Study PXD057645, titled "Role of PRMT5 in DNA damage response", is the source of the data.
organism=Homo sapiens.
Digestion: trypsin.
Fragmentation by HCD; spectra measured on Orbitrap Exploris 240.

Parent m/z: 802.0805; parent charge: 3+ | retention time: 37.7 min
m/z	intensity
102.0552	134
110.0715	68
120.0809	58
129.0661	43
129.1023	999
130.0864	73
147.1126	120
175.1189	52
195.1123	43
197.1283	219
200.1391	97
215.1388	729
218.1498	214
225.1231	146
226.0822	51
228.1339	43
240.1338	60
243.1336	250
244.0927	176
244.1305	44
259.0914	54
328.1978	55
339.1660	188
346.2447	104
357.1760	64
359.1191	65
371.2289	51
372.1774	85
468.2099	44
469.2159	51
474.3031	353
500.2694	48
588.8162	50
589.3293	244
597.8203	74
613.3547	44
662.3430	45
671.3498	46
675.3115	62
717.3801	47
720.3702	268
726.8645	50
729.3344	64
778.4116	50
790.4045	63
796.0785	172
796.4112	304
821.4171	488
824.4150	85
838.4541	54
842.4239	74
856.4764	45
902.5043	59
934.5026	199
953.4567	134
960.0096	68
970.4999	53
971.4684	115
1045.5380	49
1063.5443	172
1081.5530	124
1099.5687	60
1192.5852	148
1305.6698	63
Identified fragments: 147.11 y1, 218.15 y2, 346.24 y3, 474.30 y5, 589.33 y6, 720.37 y7, 821.42 y8, 934.50 y9, 1063.54 y10, 1192.59 y11, 1305.67 y12, 717.38 y13^2+, 838.45 y15^2+, 902.50 y16^2+, 960.01 y17^2+, 1081.55 y19^2+, 243.13 b2, 357.18 b3, 729.33 b6, 842.42 b7, 971.47 b8, 1099.57 b9, 671.35 b11^2+, 129.10 y1-18, 130.09 y1-17, 200.14 y2-18, 1045.54 y10-18, 225.12 b2-18, 339.17 b3-18, 468.21 b4-18, 824.42 b7-18, 953.46 b8-18, 597.82 b10-18^2+, 662.34 b11-18^2+, 726.86 b12-18^2+, 102.06 a1, 215.14 a2, 796.08 prec-18^3+, 796.41 prec-17^3+, 129.07 internal GA, 226.08 internal NE-18, 228.13 internal LN, 244.09 internal NE, 244.13 internal DK, 259.09 internal EE, 328.20 internal GAKA, 359.12 internal NED, 371.23 internal KLE, 372.18 internal LEE, 500.27 internal EKLE
Best match: ELNEDKLEKLEELTMDGAKAK - secure
Molecular formula: C102H174N26O38S | Error: -0.3 ppm | Matched intensity: 89% | Bonds covered: 18 of 20 | Organism: Homo sapiens | Observed mass: 2403.220 Da | Order not shown by the fragments: E1-L2, G17-A18